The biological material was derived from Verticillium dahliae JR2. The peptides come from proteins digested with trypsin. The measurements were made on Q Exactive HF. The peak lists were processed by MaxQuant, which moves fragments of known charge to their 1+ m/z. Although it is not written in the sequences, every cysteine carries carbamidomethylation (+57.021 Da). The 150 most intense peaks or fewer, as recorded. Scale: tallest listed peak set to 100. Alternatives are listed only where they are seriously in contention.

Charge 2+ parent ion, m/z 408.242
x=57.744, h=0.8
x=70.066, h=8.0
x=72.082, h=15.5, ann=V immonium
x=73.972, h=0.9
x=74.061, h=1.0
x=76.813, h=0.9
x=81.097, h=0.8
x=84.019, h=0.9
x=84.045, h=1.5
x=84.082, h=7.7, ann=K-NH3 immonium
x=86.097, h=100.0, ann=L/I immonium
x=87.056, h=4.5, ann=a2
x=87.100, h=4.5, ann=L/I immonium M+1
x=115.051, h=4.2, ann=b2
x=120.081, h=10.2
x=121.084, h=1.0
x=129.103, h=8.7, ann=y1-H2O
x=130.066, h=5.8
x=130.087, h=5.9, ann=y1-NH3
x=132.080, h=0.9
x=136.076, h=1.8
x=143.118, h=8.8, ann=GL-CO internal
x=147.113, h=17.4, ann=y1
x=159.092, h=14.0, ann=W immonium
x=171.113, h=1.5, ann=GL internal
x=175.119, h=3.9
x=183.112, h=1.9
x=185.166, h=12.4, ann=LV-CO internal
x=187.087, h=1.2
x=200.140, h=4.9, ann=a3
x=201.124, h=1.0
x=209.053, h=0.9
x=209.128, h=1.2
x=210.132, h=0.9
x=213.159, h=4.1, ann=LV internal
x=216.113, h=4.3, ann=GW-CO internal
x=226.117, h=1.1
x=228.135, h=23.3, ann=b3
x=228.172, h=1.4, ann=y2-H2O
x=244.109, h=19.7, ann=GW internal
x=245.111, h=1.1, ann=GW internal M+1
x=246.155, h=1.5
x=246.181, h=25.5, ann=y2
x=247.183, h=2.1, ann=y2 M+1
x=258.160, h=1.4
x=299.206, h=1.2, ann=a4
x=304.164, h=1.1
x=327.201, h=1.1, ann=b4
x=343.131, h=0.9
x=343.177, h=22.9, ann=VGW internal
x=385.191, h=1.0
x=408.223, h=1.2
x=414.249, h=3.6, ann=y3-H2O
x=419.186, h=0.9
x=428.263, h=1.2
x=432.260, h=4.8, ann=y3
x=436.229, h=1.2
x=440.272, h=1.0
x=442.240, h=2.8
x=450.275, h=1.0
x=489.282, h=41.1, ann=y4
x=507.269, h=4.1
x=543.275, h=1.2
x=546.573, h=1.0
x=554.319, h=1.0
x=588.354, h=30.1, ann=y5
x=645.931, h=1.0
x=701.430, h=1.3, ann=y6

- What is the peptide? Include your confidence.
  GGLVGWVK
P(correct): 99%

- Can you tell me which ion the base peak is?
  That peak, m/z 86.097, is L/I immonium: the immonium ion of leucine or isoleucine.